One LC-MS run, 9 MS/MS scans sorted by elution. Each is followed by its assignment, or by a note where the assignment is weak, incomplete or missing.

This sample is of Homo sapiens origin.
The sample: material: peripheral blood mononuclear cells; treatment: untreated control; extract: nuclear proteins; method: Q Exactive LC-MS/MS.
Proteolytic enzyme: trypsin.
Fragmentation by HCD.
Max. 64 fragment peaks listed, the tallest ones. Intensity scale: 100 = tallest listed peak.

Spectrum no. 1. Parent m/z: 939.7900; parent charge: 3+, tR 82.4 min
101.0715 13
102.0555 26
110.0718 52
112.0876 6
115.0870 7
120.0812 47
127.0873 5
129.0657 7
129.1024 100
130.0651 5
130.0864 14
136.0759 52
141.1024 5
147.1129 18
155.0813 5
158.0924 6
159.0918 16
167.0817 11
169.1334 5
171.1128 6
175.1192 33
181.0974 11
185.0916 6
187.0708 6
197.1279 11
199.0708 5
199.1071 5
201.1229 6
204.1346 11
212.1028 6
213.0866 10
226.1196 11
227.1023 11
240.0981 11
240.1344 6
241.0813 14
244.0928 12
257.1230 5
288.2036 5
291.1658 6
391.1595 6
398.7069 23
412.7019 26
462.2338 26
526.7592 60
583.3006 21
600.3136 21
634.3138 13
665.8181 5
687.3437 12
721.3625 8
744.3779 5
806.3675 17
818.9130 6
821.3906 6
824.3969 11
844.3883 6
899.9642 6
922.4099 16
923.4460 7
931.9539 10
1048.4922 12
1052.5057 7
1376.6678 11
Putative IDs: {"TRQVDSHVELFEAQQELGDTAGNSGK via the M+1 peak": "85%"}
Elemental formula: C117H186N36O45
Theoretical neutral mass: 2815.3373 Da
Bonds covered: 13 of 25
Organism: Homo sapiens
Fragment assignments: [(101.0715, "imm. Q"), (102.0555, "imm. E"), (110.0718, "imm. H"), (112.0876, "imm. R-NH3"), (120.0812, "imm. F"), (129.0657, "AG internal"), (129.1024, "y1-H2O"), (130.0864, "y1-NH3"), (147.1129, "y1"), (171.1128, "LG internal"), (204.1346, "y2"), (257.1230, "QQ internal"), (291.1658, "y3"), (412.7019, "b7++"), (462.2338, "y5"), (526.7592, "b9++"), (583.3006, "b10++"), (600.3136, "b5"), (634.3138, "y7"), (687.3437, "b6"), (721.3625, "b12++"), (806.3675, "y9"), (824.3969, "b7"), (1048.4922, "y11"), (1052.5057, "b9")]

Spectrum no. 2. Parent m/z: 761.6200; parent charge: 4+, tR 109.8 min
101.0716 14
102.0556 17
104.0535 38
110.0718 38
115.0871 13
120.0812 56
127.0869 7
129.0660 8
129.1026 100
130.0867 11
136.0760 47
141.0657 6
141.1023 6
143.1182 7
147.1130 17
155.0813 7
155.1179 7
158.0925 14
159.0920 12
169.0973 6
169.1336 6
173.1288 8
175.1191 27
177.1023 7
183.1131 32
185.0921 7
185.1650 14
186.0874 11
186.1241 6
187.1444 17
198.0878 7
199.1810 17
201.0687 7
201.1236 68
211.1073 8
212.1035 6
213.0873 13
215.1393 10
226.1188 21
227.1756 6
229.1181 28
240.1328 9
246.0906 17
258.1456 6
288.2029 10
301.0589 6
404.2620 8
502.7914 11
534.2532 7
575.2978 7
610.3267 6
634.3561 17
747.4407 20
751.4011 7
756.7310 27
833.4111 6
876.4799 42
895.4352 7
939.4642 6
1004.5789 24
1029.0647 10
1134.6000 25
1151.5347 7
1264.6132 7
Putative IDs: {"EVMN[Deamidated]ADDPDLQRPDEEAIKEITEKTR": "70%", "EVMNADDPDLQRPDEEAIKEITEKTR via the M+1 peak": "10%", "EVMNADDPDLQ[Deamidated]RPDEEAIKEITEKTR": "10%"}
Organism: Homo sapiens
Fragment assignments (top candidate): [(101.0716, "imm. Q"), (102.0556, "a1"), (104.0535, "imm. M"), (158.0925, "y1-NH3"), (175.1191, "y1"), (201.1236, "a2"), (211.1073, "b2-H2O"), (229.1181, "b2"), (258.1456, "y4-H2O++"), (404.2620, "y3"), (502.7914, "y8++"), (634.3561, "y5"), (747.4407, "y6"), (756.7310, "y19+++"), (833.4111, "y21+++"), (876.4799, "y7"), (895.4352, "y23+++"), (1004.5789, "y8"), (1134.6000, "y19++")]

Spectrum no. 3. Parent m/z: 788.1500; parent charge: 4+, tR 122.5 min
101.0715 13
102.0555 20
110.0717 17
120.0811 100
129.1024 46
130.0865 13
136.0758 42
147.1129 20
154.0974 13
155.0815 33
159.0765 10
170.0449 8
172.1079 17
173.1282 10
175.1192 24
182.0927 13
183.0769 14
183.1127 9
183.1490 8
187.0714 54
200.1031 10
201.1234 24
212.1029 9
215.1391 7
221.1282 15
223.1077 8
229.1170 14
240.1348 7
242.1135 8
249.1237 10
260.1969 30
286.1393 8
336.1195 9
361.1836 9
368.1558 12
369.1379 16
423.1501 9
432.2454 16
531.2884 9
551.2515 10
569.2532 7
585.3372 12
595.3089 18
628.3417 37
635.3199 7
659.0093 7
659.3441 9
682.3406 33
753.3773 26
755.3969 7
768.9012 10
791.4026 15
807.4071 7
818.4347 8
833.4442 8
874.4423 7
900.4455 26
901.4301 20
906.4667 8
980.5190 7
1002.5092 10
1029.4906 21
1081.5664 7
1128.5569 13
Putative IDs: {"QAGEVTFADAHRPKLNEGVVEFASYGDLK via the M+1 peak": "90%"}
Elemental formula: C140H214N38O45
Theoretical neutral mass: 3147.5625 Da
Bonds covered: 10 of 28
Organism: Homo sapiens
Fragment assignments: [(101.0715, "a1"), (102.0555, "imm. E"), (110.0717, "imm. H"), (120.0811, "imm. F"), (129.1024, "y1-H2O"), (130.0865, "y1-NH3"), (136.0758, "imm. Y"), (147.1129, "y1"), (159.0765, "AS internal"), (172.1079, "a2"), (173.1282, "VT-CO internal"), (182.0927, "b2-H2O"), (183.0769, "b2-NH3"), (183.1127, "VT-H2O internal"), (187.0714, "GE internal"), (200.1031, "b2"), (201.1234, "VT internal"), (221.1282, "TF-CO internal"), (229.1170, "EV internal"), (249.1237, "TF internal"), (260.1969, "y2"), (286.1393, "GEV internal"), (336.1195, "YGD internal"), (368.1558, "b4-H2O"), (369.1379, "b4-NH3"), (423.1501, "SYGD internal"), (432.2454, "y4"), (569.2532, "b6-NH3"), (595.3089, "y5"), (682.3406, "y6"), (753.3773, "y7"), (900.4455, "y8"), (1002.5092, "b19-NH3++"), (1029.4906, "y9"), (1128.5569, "y10")]

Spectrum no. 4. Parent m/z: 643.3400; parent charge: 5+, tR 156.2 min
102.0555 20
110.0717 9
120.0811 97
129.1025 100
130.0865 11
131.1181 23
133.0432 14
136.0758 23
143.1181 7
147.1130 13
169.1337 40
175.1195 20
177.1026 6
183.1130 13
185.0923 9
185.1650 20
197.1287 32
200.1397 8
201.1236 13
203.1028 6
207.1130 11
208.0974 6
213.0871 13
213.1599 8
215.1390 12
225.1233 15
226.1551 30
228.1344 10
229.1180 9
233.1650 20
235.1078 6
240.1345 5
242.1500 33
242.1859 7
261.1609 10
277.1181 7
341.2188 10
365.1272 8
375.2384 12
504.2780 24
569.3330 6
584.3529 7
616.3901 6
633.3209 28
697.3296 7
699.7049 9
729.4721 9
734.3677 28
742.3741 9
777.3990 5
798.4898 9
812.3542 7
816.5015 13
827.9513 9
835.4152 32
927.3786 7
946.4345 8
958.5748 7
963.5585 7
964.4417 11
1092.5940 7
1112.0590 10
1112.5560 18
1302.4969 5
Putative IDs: {"LQVLDPVPKPVIKIEKIEDMDDNC[Carbamidomethyl]YLK": "90%"}
Elemental formula: C144H238N34O44S2
Theoretical neutral mass: 3211.6873 Da
Bonds covered: 9 of 26
Organism: Homo sapiens
Fragment assignments: [(102.0555, "imm. E"), (129.1025, "y1-H2O"), (130.0865, "y1-NH3"), (133.0432, "imm. C(cam)"), (136.0758, "imm. Y"), (147.1130, "y1"), (225.1233, "b2-NH3"), (242.1500, "b2"), (242.1859, "y2-H2O"), (341.2188, "b3"), (569.3330, "b5"), (697.3296, "y5"), (812.3542, "y6"), (927.3786, "y7"), (1112.0590, "y18++"), (1112.5560, "y18++ isotope"), (1302.4969, "y10")]

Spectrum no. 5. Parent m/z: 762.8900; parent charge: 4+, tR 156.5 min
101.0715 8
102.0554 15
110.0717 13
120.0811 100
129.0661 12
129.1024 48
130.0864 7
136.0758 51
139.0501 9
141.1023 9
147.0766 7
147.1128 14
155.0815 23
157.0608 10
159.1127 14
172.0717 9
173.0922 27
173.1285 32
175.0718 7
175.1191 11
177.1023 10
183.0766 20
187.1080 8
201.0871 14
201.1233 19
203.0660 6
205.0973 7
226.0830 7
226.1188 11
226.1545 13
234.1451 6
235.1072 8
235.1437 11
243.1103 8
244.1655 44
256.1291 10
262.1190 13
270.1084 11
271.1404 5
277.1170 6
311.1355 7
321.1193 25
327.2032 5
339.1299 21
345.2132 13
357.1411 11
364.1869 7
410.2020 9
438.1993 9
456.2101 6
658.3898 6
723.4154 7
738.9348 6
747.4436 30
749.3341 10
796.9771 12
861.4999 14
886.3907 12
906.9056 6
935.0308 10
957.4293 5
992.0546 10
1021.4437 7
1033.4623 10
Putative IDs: {"EASSVSDFNQNFEVPNRIIEIANKTPK via the M+1 peak": "65%", "EASSVSDFN[Deamidated]QNFEVPNRIIEIANKTPK": "15%", "EASSVSDFNQ[Deamidated]NFEVPNRIIEIANKTPK": "10%"}
Organism: Homo sapiens
Fragment assignments (top candidate): [(101.0715, "imm. Q"), (102.0554, "a1"), (120.0811, "imm. F"), (129.1024, "y1-H2O"), (130.0864, "y1-NH3"), (147.0766, "SS-CO internal"), (147.1128, "y1"), (157.0608, "SS-H2O internal"), (159.1127, "SV-CO internal"), (173.0922, "a2"), (175.0718, "SS internal"), (183.0766, "b2-H2O"), (187.1080, "SV internal"), (201.0871, "b2"), (203.0660, "SD internal"), (226.1545, "y2-H2O"), (243.1103, "NQ internal"), (244.1655, "y2"), (262.1190, "FN internal"), (270.1084, "b3-H2O"), (277.1170, "FE internal"), (327.2032, "y3-H2O"), (345.2132, "y3"), (357.1411, "b4-H2O"), (456.2101, "b5-H2O"), (658.3898, "y6"), (723.4154, "PNRIIE internal"), (738.9348, "y13-NH3++"), (747.4436, "y13++"), (796.9771, "y14++"), (861.4999, "y15++"), (935.0308, "y16++"), (992.0546, "y17++")]

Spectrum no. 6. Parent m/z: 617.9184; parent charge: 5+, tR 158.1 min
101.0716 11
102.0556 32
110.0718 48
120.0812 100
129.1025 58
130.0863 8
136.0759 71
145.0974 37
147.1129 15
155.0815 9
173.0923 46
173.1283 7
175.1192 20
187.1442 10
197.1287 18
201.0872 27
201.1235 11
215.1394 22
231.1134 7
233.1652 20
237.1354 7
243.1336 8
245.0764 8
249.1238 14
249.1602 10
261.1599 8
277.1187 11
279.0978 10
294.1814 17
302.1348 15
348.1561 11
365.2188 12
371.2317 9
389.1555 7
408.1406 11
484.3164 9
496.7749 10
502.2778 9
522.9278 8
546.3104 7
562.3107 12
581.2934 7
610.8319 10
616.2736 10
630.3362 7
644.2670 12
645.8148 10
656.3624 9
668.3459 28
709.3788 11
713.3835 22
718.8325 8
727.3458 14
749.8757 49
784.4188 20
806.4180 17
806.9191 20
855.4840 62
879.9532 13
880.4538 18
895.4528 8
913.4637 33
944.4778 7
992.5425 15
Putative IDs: {"KIEIGDGAELTAEFLYDEVHPKQHAFK": "99%"}
Elemental formula: C141H213N35O43
Theoretical neutral mass: 3084.5557 Da
Bonds covered: 20 of 26
Organism: Homo sapiens
Fragment assignments: [(101.0716, "imm. Q"), (102.0556, "imm. E"), (110.0718, "imm. H"), (120.0812, "imm. F"), (129.1025, "y1-H2O"), (130.0863, "y1-NH3"), (136.0759, "imm. Y"), (145.0974, "TA-CO internal"), (147.1129, "y1"), (155.0815, "TA-H2O internal"), (173.0923, "TA internal"), (187.1442, "LT-CO internal"), (197.1287, "LT-H2O internal"), (201.0872, "AE internal"), (215.1394, "LT internal"), (233.1652, "FL-CO internal"), (237.1354, "VH internal"), (243.1336, "IE internal"), (245.0764, "DE internal"), (249.1238, "EF-CO internal"), (261.1599, "FL internal"), (277.1187, "EF internal"), (279.0978, "YD internal"), (294.1814, "y2"), (302.1348, "TAE internal"), (348.1561, "AEF internal"), (365.2188, "y3"), (371.2317, "b3"), (408.1406, "YDE internal"), (484.3164, "b4"), (496.7749, "y8++"), (502.2778, "y4"), (546.3104, "y9++"), (562.3107, "PKQHA internal"), (610.8319, "y10++"), (630.3362, "y5"), (656.3624, "b6"), (668.3459, "y11++"), (709.3788, "PKQHAF internal"), (713.3835, "b7"), (749.8757, "y12++"), (784.4188, "b8"), (806.4180, "y13++"), (806.9191, "y13++ isotope"), (855.4840, "y7"), (879.9532, "y14++"), (880.4538, "y14++ isotope"), (895.4528, "b9-H2O"), (913.4637, "b9"), (944.4778, "y15++"), (992.5425, "y8")]

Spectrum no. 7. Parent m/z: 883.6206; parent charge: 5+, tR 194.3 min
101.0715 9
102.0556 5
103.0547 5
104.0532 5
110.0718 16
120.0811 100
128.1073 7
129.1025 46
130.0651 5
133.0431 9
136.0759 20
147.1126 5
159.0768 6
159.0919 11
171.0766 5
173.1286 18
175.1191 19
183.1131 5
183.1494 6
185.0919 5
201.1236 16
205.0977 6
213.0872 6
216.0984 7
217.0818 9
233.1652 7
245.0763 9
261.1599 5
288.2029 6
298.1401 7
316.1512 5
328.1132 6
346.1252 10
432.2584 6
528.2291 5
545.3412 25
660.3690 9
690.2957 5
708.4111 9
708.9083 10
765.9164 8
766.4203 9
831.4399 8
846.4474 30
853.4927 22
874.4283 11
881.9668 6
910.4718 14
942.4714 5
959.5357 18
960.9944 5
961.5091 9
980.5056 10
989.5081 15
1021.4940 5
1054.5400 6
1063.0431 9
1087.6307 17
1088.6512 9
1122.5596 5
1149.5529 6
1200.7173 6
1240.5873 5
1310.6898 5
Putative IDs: {"VTDETSGC[Carbamidomethyl]SLTC[Carbamidomethyl]AQFHPDGLIFGTGTMDSQIKIWDLKER": "99%"}
Elemental formula: C190H297N51O64S3
Theoretical neutral mass: 4413.0716 Da
Bonds covered: 20 of 38
Organism: Homo sapiens
Fragment assignments: [(101.0715, "imm. Q"), (102.0556, "imm. E"), (104.0532, "imm. M"), (110.0718, "imm. H"), (120.0811, "imm. F"), (133.0431, "imm. C(cam)"), (159.0768, "GT internal"), (159.0919, "imm. W"), (173.1286, "a2"), (175.1191, "y1"), (183.1131, "b2-H2O"), (185.0919, "PD-CO internal"), (201.1236, "b2"), (205.0977, "FG internal"), (213.0872, "PD internal"), (216.0984, "SQ internal"), (217.0818, "TD internal"), (233.1652, "IF-CO internal"), (245.0763, "DE internal"), (261.1599, "IF internal"), (298.1401, "b3-H2O"), (316.1512, "b3"), (328.1132, "TDE-H2O internal"), (346.1252, "TDE internal"), (432.2584, "y3"), (528.2291, "b5-H2O"), (545.3412, "y4"), (660.3690, "y5"), (690.2957, "b7"), (708.4111, "y11++"), (708.9083, "y11++ isotope"), (765.9164, "y12++"), (766.4203, "y12++ isotope"), (831.4399, "y13++"), (846.4474, "y6"), (881.9668, "y14++"), (910.4718, "y15++"), (959.5357, "y7"), (960.9944, "y16++"), (980.5056, "y17-H2O++"), (989.5081, "y17++"), (1054.5400, "y18-NH3++"), (1063.0431, "y18++"), (1087.6307, "y8"), (1200.7173, "y9"), (1310.6898, "y23++")]

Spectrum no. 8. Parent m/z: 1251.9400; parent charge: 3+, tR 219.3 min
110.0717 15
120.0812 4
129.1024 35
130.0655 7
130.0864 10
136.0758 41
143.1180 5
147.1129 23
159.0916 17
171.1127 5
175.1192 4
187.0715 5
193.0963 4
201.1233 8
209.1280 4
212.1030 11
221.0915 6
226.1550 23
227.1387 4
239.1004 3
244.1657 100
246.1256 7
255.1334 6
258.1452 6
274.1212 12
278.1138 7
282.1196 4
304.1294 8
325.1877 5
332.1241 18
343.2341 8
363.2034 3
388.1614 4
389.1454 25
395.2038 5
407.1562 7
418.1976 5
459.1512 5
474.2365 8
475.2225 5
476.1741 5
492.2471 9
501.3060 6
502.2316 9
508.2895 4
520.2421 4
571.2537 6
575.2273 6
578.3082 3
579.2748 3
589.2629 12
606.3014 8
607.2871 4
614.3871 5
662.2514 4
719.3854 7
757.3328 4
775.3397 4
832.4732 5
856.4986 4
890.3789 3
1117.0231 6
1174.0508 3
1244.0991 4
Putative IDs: {"EGYGLSWNPNLSGHLLSASDDHTIC[Carbamidomethyl]LWDISAVPK via the M+1 peak": "55%"}
Fragment assignments: [(110.0717, "imm. H"), (129.1024, "y1-H2O"), (130.0864, "y1-NH3"), (136.0758, "imm. Y"), (143.1180, "GL-CO internal"), (147.1129, "y1"), (159.0916, "imm. W"), (171.1127, "GL internal"), (187.0715, "b2"), (193.0963, "GY-CO internal"), (201.1233, "LS internal"), (212.1030, "NP internal"), (221.0915, "GY internal"), (226.1550, "y2-H2O"), (227.1387, "y2-NH3"), (244.1657, "y2"), (246.1256, "SW-CO internal"), (258.1452, "GLS internal"), (274.1212, "SW internal"), (278.1138, "GYG internal"), (282.1196, "SGH internal"), (325.1877, "PNL internal"), (332.1241, "b3-H2O"), (343.2341, "y3"), (388.1614, "SWN internal"), (389.1454, "b4-H2O"), (395.2038, "LSGH internal"), (407.1562, "b4"), (492.2471, "a5"), (501.3060, "y5"), (502.2316, "b5-H2O"), (520.2421, "b5"), (575.2273, "C[Carbamidomethyl]LWD internal"), (589.2629, "b6-H2O"), (606.3014, "PNLSGH internal"), (614.3871, "y6"), (775.3397, "b7-H2O")]

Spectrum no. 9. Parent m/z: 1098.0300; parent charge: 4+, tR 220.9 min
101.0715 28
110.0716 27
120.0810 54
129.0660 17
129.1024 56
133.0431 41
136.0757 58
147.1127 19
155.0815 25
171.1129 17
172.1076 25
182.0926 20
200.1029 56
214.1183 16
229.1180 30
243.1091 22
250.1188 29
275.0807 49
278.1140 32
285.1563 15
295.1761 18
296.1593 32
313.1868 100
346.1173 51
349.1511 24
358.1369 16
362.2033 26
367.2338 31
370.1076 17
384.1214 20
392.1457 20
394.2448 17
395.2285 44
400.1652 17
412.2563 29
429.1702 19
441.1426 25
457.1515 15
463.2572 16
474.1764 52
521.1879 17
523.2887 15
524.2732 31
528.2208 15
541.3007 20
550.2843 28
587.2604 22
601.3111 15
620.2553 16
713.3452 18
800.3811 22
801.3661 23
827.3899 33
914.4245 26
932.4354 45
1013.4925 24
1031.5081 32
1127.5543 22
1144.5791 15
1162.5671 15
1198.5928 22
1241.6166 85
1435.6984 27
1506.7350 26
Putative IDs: {"QALVEFEDVLGAC[Carbamidomethyl]NAVNYAADNQIYIAGHPAFVNYSTSQK via the M+1 peak": "80%"}
Fragment assignments: [(101.0715, "a1"), (110.0716, "imm. H"), (120.0810, "imm. F"), (129.0660, "GA internal"), (129.1024, "y1-H2O"), (133.0431, "imm. C(cam)"), (136.0757, "imm. Y"), (147.1127, "y1"), (171.1129, "LG internal"), (172.1076, "a2"), (182.0926, "b2-H2O"), (200.1029, "b2"), (214.1183, "VN internal"), (229.1180, "VE internal"), (243.1091, "NQ internal"), (250.1188, "NY-CO internal"), (275.0807, "C[Carbamidomethyl]N internal"), (278.1140, "NY internal"), (285.1563, "NAV internal"), (295.1761, "b3-H2O"), (296.1593, "b3-NH3"), (313.1868, "b3"), (346.1173, "AC[Carbamidomethyl]N internal"), (349.1511, "NYA internal"), (358.1369, "DNQ internal"), (362.2033, "y3"), (392.1457, "FED internal"), (394.2448, "b4-H2O"), (395.2285, "b4-NH3"), (412.2563, "b4"), (429.1702, "ADNQ internal"), (521.1879, "EFED internal"), (523.2887, "b5-H2O"), (524.2732, "b5-NH3"), (541.3007, "b5"), (550.2843, "y5"), (713.3452, "y6"), (800.3811, "b7-NH3"), (827.3899, "y7"), (914.4245, "b8-H2O"), (932.4354, "b8"), (1013.4925, "b9-H2O"), (1031.5081, "b9"), (1127.5543, "b10-NH3"), (1144.5791, "b10"), (1162.5671, "y21++"), (1241.6166, "y11"), (1435.6984, "y13"), (1506.7350, "y14")]